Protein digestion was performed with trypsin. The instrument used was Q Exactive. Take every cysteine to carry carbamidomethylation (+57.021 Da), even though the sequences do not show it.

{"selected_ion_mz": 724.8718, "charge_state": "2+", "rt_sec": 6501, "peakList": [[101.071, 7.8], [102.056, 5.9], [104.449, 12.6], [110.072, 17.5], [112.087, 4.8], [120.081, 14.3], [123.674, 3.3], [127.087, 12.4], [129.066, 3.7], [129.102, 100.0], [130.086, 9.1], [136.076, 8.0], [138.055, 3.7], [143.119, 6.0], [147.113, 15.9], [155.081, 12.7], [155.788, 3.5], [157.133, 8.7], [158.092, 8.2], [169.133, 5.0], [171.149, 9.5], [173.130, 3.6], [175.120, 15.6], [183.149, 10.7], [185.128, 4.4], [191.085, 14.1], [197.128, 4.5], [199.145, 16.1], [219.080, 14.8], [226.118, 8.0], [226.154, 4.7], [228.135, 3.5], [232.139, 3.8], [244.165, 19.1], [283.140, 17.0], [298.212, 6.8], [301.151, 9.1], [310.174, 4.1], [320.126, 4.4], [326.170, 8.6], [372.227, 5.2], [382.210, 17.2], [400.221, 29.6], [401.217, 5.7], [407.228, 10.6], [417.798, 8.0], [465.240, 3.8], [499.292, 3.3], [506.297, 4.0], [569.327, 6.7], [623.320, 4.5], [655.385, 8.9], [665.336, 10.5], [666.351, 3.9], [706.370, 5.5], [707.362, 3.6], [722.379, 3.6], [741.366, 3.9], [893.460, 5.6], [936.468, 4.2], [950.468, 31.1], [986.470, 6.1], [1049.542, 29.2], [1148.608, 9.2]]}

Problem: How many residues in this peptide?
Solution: 14 residues long.

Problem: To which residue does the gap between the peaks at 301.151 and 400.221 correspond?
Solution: The observed gap, 99.070, agrees with the residue mass of valine (V), 99.068.

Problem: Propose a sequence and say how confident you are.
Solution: GDKVVGIDNFATGR
Probability correct: 0.90

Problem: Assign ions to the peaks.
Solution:
112.087 → imm(R-NH3)
120.081 → imm(F)
158.092 → y1-NH3
175.120 → y1
232.139 → y2
283.140 → b3-H2O
301.151 → b3
372.227 → a4
382.210 → b4-H2O
400.221 → b4
499.292 → b5
665.336 → y6
893.460 → y8
950.468 → y9
1049.542 → y10
1148.608 → y11